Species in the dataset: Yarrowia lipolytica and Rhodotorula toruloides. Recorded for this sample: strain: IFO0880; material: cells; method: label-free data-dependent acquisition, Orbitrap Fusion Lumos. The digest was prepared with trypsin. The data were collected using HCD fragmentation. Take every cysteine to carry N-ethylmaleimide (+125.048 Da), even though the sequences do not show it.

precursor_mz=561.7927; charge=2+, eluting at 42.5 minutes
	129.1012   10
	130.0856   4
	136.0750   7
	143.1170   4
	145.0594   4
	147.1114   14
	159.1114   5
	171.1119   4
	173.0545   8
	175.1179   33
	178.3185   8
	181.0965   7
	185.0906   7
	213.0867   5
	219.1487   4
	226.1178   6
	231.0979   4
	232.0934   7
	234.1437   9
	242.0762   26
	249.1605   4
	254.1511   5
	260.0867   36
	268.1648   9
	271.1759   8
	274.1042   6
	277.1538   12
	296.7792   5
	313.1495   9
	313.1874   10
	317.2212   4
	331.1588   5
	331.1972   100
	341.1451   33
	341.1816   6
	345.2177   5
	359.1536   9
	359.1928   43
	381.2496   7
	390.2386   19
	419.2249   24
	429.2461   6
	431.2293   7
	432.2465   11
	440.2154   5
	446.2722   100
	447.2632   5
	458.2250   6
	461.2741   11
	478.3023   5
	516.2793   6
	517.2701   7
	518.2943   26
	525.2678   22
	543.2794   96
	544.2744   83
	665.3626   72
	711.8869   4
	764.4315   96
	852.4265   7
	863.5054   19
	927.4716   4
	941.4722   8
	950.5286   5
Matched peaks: 147.1114 (y1 +K) | 419.2249 (y4 +GSQ) | 518.2943 (y5 +V) | 665.3626 (y6 +F) | 764.4315 (y7 +V) | 863.5054 (y8 +V) | 432.2465 (y8²⁺) | 950.5286 (y9 +S) | 173.0545 (b2 +DG) | 260.0867 (b3 +S) | 359.1536 (b4 +V) | 458.2250 (b5 +V) | 129.1012 (y1-H2O) | 130.0856 (y1-NH3) | 242.0762 (b3-H2O) | 341.1451 (b4-H2O) | 440.2154 (b5-H2O) | 145.0594 (a2) | 232.0934 (a3) | 331.1588 (a4)
First choice: DGSVVFVGSQK
Certainty: 0.99
Intensity explained: 37% | Cleavages seen: 7 of 10